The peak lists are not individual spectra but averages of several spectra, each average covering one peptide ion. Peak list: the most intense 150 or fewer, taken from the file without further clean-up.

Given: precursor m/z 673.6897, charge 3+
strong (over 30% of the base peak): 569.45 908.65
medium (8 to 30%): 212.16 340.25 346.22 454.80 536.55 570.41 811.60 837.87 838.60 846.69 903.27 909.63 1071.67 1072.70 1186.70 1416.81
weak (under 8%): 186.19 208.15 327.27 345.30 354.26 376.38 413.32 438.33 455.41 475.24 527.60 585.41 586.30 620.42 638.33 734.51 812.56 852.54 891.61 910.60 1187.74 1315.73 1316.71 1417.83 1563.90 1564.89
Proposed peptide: LTLQFTEDYPNKPPTVR - 99%
Mods: none
Chemical formula: C92H143N23O28
Theoretical neutral mass: 2018.0473 Da
Intensity explained: 81%
Assigned peaks: 438.33: b4-H2O, 454.80: y8++, 527.60: y9-H2O++, 536.55: y9++, 569.45: y5, 570.41: y5 iso1, 811.60: y7, 812.56: y7 iso1, 837.87: y14-H2O++ or y14-NH3++, 846.69: y14++, 891.61: y8-NH3, 903.27: y15++, 908.65: y8, 909.63: y8 iso1, 1071.67: y9, 1072.70: y9 iso1, 1186.70: y10, 1187.74: y10 iso1, 1315.73: y11, 1316.71: y11 iso1, 1416.81: y12, 1417.83: y12 iso1, 1563.90: y13, 1564.89: y13 iso1

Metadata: The sample was obtained from Zea mays. Fragmentation used: HCD. Fragment tolerance: 0.5 m/z.